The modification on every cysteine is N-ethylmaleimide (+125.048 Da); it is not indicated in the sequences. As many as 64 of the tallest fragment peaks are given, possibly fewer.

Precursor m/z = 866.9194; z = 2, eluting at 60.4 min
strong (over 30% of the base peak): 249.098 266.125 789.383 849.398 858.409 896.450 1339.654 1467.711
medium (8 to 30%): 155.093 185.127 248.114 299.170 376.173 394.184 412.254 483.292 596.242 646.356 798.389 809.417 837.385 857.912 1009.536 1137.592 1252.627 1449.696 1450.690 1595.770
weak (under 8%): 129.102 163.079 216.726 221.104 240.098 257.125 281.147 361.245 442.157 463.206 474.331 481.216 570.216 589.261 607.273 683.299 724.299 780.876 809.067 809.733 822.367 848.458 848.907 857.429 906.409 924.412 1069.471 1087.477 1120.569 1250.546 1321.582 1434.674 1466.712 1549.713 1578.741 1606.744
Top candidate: HQQSDQLSYYAINR(+10)
Probability: 0.99
Formula: C68[13C]6H111N19[15N]4O25 | Error: +2.2 ppm | Matched intensity: 83% | Cleavages seen: 13 of 13 | From protein: Protein sly1 homolog (Slh, Q24179) | Position in protein: 154-167 | Stretches of unproven order: none
Annotated peaks: {"185.127": "y1", "299.170": "y2", "412.254": "y3", "483.292": "y4", "646.356": "y5", "809.417": "y6", "896.450": "y7", "1009.536": "y8", "1137.592": "y9", "1252.627": "y10", "1339.654": "y11", "1467.711": "y12", "1595.770": "y13", "798.389": "y13++", "266.125": "b2", "394.184": "b3", "481.216": "b4", "596.242": "b5", "724.299": "b6", "837.385": "b7", "924.412": "b8", "1087.477": "b9", "1250.546": "b10", "1321.582": "b11", "1434.674": "b12", "1120.569": "y9-NH3", "1449.696": "y12-H2O", "1450.690": "y12-NH3", "1578.741": "y13-NH3", "789.383": "y13-H2O++", "248.114": "b2-H2O", "249.098": "b2-NH3", "376.173": "b3-H2O", "463.206": "b4-H2O", "906.409": "b8-H2O", "1069.471": "b9-H2O", "857.912": "parent-H2O++", "858.409": "parent-NH3++", "257.125": "QQ internal"}

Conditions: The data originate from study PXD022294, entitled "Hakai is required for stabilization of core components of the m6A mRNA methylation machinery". Sample species: Drosophila melanogaster. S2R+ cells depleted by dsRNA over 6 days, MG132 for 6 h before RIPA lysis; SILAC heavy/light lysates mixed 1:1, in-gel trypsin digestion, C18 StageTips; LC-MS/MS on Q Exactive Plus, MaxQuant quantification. The proteins were cleaved with trypsin. Instrument and fragmentation method: Q Exactive Plus, HCD.